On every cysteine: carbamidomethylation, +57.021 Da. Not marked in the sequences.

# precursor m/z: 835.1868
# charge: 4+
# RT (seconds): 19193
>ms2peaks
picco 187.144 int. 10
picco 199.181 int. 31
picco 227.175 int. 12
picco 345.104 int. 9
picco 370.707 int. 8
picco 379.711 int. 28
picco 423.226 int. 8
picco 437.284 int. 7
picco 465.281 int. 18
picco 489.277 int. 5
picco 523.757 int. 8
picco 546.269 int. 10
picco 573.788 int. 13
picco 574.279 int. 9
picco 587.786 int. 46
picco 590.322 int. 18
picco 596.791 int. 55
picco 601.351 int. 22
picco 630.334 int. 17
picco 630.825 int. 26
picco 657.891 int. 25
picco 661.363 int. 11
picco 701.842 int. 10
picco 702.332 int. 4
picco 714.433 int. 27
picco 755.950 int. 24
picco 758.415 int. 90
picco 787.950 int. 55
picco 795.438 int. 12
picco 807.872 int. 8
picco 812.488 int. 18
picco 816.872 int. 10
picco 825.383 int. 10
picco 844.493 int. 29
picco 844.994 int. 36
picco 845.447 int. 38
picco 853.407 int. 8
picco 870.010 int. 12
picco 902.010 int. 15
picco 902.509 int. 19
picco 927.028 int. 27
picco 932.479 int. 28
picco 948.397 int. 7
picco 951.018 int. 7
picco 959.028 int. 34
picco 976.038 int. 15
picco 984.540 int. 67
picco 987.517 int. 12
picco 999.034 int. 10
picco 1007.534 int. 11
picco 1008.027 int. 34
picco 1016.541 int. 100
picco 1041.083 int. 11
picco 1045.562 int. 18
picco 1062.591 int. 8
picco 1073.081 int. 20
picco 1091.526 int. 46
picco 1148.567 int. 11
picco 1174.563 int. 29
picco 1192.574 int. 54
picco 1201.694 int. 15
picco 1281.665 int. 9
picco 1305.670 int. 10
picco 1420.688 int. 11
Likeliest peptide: IITHPNFNGNTLDNDIMLIK[+27.9949]LSSPATLNSR, 35%; alternatively something else, 65%
Ion assignments:
199.181  a2
227.175  b2
345.104  internal DND
370.707  y7-H2O++
379.711  y7++
423.226  y8++
437.284  a4
465.281  b4
489.277  y4
546.269  b10-NH3++
590.322  y5
596.791  b11-NH3++
661.363  y6
758.415  y7
825.383  b15-NH3++
845.447  y8
932.479  y9
951.018  y17++
1045.562  y10
1091.526  b10-NH3
1192.574  b11-NH3
1281.665  b23-H2O++
1420.688  b13-NH3

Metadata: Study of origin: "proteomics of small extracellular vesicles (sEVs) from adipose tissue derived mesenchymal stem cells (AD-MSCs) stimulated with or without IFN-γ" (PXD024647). Taxon: Homo sapiens. Passage 4 cells conditioned serum-free 48 h; supernatant cleared, 0.22 µm filtered, ultracentrifuged at 210,000 g and PBS-washed; DTT/iodoacetamide, trypsin digestion; nanoLC (L-column2 ODS, 50 cm) on Q Exactive Plus, Mascot and Scaffold spectral counting. The protease here was trypsin.